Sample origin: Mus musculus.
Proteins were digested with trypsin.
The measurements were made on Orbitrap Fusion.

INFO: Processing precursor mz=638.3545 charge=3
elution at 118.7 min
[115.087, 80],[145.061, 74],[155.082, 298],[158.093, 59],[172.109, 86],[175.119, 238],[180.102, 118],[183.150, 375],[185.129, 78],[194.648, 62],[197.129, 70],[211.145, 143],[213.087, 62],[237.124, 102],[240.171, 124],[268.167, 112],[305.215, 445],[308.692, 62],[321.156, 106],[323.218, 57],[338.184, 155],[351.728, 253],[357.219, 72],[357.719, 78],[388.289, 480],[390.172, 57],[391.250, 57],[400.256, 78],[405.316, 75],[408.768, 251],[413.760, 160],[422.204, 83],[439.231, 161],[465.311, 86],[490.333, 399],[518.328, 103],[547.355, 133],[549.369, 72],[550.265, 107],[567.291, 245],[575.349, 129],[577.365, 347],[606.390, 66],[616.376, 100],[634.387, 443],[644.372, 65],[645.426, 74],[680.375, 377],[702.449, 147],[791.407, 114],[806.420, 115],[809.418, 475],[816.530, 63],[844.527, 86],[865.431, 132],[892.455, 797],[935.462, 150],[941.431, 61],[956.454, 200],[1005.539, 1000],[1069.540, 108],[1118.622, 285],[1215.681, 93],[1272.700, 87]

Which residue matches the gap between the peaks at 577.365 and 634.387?
Between the peaks lies a gap of 57.022, matching glycine (G), for which the residue mass is 57.021.

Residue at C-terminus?
Arginine, written R.

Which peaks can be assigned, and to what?
* 145.061 = b2
* 158.093 = y1-NH3
* 175.119 = y1
* 268.167 = internal GPI
* 305.215 = intact tag
* 308.692 = b4-H2O²⁺
* 321.156 = y2-NH3
* 338.184 = y2
* 357.219 = b5-H2O²⁺
* 390.172 = internal LM(+15.99)E
* 413.760 = b6-H2O²⁺
* 422.204 = y3-NH3
* 439.231 = y3
* 547.355 = internal GK(+304.21)G
* 549.369 = a3
* 550.265 = y4-NH3
* 567.291 = y4
* 577.365 = b3
* 606.390 = a4
* 616.376 = b4-H2O
* 634.387 = b4
* 680.375 = y5
* 791.407 = y6-H2O
* 809.418 = y6
* 816.530 = a6
* 844.527 = b6
* 892.455 = y7-CH4SO
* 956.454 = y7
* 1005.539 = y8-CH4SO
* 1069.540 = y8
* 1118.622 = y9-CH4SO
* 1215.681 = b9-H2O
* 1272.700 = y11-CH4SO

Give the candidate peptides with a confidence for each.
SGK(+304.21)GPILM(+15.99)ELQTYR
Assignment confidence: 0.99